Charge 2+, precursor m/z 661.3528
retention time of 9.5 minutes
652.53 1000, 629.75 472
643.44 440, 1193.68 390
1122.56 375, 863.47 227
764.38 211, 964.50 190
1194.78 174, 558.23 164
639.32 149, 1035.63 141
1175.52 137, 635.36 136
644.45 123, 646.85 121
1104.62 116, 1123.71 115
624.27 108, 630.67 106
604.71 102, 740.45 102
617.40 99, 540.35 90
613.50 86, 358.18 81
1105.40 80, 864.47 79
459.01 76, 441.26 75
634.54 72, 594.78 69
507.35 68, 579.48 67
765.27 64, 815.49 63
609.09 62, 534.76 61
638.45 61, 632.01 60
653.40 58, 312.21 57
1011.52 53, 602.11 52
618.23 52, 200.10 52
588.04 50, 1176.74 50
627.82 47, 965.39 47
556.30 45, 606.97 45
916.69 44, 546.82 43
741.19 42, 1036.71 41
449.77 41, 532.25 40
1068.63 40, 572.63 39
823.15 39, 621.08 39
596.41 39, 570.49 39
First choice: KASATVEQTSTAK (prob. 99%)
Modified residues: none; Chemical formula: C54H96N16O22; Calculated mass: 1320.6885 Da; Share of listed intensity explained: 54%; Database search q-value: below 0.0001; Protein match: Dihydrolipoamide acetyltransferase component of pyruvate dehydrogenase complex (NWMN_1421, A0A0H3K8P0); Observed mass: 1320.691 Da; Order not fixed by the main ion series: T9-T11
Fragment assignments: 507.35 is y5; 635.36 is y6 +Q; 764.38 is y7 +E; 863.47 is y8 +V; 964.50 is y9 +T; 1035.63 is y10 +A; 1122.56 is y11 +S; 1193.68 is y12 +A; 358.18 is b4; 558.23 is b6 +TV; 815.49 is b8 +EQ; 1104.62 is b11 +TST; 1175.52 is b12 +A; 617.40 is y6-H2O; 441.26 is b5-H2O; 540.35 is b6-H2O; 652.53 is precursor-H2O^2+; 765.27 is y7 iso1; 864.47 is y8 iso1; 965.39 is y9 iso1; 1036.71 is y10 iso1; 1123.71 is y11 iso1; 1194.78 is y12 iso1

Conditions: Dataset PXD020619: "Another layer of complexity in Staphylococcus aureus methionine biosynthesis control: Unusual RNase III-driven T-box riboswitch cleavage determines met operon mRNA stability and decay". This one is from Staphylococcus aureus subsp. aureus str. Newman. Proteins were digested with trypsin. How were the ions fragmented? By CID. Low-resolution MS/MS; allow 0.5 m/z on fragment masses.